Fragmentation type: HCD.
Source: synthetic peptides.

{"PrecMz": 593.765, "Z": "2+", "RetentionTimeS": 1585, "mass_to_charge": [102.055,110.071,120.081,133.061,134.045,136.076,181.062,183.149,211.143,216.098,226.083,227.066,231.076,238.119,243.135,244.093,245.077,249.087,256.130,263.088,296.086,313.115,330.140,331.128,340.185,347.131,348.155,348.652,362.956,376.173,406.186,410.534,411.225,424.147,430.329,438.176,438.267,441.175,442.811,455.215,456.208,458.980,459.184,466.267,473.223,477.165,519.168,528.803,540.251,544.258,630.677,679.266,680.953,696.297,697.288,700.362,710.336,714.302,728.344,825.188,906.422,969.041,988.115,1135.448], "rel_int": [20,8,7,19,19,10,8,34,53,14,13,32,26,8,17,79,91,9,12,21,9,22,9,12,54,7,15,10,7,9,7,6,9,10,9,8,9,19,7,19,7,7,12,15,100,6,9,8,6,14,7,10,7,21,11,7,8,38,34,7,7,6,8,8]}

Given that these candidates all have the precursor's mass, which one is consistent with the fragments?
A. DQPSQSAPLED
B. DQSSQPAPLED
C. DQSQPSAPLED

DQSQPSAPLED, candidate C. Matched ions (b and y): 7 for A, 8 for B and 10 for C.

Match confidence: 99%
Assignments:
y4: 473.22
y2-H2O: 245.08
b2: 244.09
PLE internal: 340.19
PL internal: 211.14
b7: 714.30
y7: 728.34
PL-CO internal: 183.15
b2-NH3: 227.07
b3-H2O: 313.12
b7-H2O: 696.30
y2: 263.09
imm E: 102.06
y1: 134.05
y4-H2O: 455.22
b4-H2O: 441.18
LE internal: 243.14
PSAPL internal: 466.27
y5: 544.26
a2: 216.10
b2-H2O: 226.08
b4: 459.18
b3: 331.13
PSA internal: 256.13
b7-NH3: 697.29
y3: 376.17
APLE internal: 411.23
PSA-H2O internal: 238.12
y7-H2O: 710.34
b9-H2O: 906.42